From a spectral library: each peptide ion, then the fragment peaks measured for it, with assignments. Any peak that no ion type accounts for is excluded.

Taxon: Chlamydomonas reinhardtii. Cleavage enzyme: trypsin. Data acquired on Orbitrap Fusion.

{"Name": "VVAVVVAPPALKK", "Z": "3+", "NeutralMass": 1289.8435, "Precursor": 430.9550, "peaks": [[129.102, 181, "y1-H2O"], [130.086, 53, "y1-NH3"], [141.102, 109, "int(AP-CO)"], [143.118, 282, "int(VA-CO)"], [169.097, 90, "int(AP)"], [171.113, 271, "int(VA)"], [171.149, 838, "a2"], [199.144, 555, "b2"], [266.149, 61, "int(APP)"], [270.181, 666, "b3"], [275.207, 124, "y2"], [298.212, 71, "int(VVV)"], [327.220, 306, "y6²⁺"], [337.187, 68, "int(APPA)"], [341.254, 173, "a4"], [369.249, 594, "b4"], [379.234, 140, "int(PPAL)"], [388.291, 62, "y3"], [440.323, 74, "a5"], [459.328, 64, "y4"], [468.318, 246, "b5"], [507.328, 246, "int(PPALK)"], [546.862, 53, "y11²⁺"], [556.381, 386, "y5"], [567.386, 78, "b6"], [653.434, 999, "y6"], [724.470, 412, "y7"], [823.540, 283, "y8"], [922.609, 180, "y9"]]}
P(correct): 99%

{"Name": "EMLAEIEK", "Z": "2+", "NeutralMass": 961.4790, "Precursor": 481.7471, "peaks": [[129.102, 336, "y1-H2O"], [147.113, 195, "y1"], [233.095, 327, "a2"], [258.145, 292, "y2-H2O"], [276.155, 190, "y2"], [314.170, 167, "int(LAE)"], [351.705, 195, "y6²⁺"], [356.164, 366, "b3-H2O"], [389.239, 399, "y3"], [518.283, 287, "y4"], [589.319, 999, "y5"], [702.402, 602, "y6"], [833.444, 116, "y7"]]}
P(correct): 99%